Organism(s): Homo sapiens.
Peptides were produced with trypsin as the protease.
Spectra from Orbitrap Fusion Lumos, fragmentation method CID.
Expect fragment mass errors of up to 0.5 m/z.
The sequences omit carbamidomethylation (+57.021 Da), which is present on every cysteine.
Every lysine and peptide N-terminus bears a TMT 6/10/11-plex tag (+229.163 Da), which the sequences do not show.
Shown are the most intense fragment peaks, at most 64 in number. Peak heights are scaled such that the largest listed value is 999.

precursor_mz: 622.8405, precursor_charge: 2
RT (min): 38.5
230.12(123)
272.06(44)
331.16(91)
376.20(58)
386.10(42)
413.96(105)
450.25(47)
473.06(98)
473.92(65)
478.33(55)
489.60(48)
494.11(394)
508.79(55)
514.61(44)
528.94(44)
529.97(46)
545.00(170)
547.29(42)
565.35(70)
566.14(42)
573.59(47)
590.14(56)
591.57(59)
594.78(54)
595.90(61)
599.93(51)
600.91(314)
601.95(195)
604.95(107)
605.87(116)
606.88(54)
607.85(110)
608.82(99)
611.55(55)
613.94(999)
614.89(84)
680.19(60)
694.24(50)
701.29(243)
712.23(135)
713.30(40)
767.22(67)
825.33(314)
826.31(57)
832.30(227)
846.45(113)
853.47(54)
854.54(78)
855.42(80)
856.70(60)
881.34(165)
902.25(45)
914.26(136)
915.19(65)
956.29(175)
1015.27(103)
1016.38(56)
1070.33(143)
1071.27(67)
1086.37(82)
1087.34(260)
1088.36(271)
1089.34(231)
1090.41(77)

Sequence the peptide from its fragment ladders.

Precursor m/z 622.8405 at 2+ works out to 1243.666 Da neutral mass.

The y series is read from the C-terminus and starts from water plus a proton (19.018):
y? 680.19: +661.17 = a gap (residues unknown)
y? 767.22: +87.03 = S
y? 914.26: +147.04 = F
Last y ion to MH+: 330.41 = T with the terminal +229.16

The b ions, taken from the N-terminus, build up from a proton (1.007):
b1 331.16: +330.15 = T with the terminal +229.16
b? 712.23: +381.07 = a gap (residues unknown)
b? 825.33: +113.10 = L/I
b? 956.29: +130.96 = M
b? 1070.33: +114.04 = N
Going from the last b ion to the whole peptide (MH+ minus water): 156.33 = R

Joining the ladders at b 712.23 and y 680.19: 146.74 = F

Result: TFSFLMNR, 1243.659 Da (calculated). The ladders do not distinguish L from I.

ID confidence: very high
Labelled peaks: 613.94 -> parent-H2O^2+; 825.33 -> b5; 956.29 -> b6; 1070.33 -> b7; 914.26 -> y7; 712.23 -> b4; 331.16 -> b1; 1071.27 -> b7 isotope; 767.22 -> y6; 915.19 -> y7 isotope; 680.19 -> y5; 826.31 -> b5 isotope; 694.24 -> b4-H2O; 450.25 -> a2; 272.06 -> y2-NH3; 547.29 -> b3-H2O; 713.30 -> b4 isotope